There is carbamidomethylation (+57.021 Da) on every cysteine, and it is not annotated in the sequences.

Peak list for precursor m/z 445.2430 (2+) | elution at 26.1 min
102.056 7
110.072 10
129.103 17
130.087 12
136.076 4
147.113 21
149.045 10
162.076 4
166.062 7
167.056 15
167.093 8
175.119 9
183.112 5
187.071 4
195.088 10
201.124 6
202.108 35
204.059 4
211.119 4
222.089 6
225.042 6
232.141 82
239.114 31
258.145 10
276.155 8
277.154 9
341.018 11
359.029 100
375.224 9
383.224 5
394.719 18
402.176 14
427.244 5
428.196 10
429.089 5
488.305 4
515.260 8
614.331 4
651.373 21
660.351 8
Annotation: 239.114: b2, 651.373: y5, 147.113: y1, 394.719: y6++, 129.103: y1-H2O, 402.176: b3, 130.087: y1-NH3, 258.145: y2-H2O, 110.072: immonium H, 375.224: y3, 515.260: b4, 276.155: y2, 102.056: immonium E, 136.076: immonium Y, 614.331: b5, 488.305: y4, 211.119: a2
Matches:
1) THYIVEK (confident)
Modifications: none
Elemental formula: C41H64N10O12
Calculated monoisotopic mass: 888.4705 Da
Error: +1.0 ppm
Share of listed intensity explained: 35%
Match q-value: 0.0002
Protein: Titin (TTN, Q8WZ42)
Precursor neutral mass: 888.471 Da
Peptide ends: one end was not made by the enzyme
Order not shown by the fragments: none

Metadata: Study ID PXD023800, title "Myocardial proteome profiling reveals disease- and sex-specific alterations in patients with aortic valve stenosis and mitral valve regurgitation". Sample from Homo sapiens. Left ventricular myocardial biopsies from patients with aortic valve stenosis, mitral valve regurgitation and healthy donor hearts were profiled by label-free proteomics to find disease- and sex-specific protein changes. Individual samples were measured on an Orbitrap Fusion, and a pooled reference peptide mix from all groups was measured on a Q Exactive HF-X. The sample: run type: pooled QC; method: Q Exactive HF-X, label-free data-dependent acquisition, unfractionated. Proteolysis was carried out with trypsin. The data were collected using HCD fragmentation.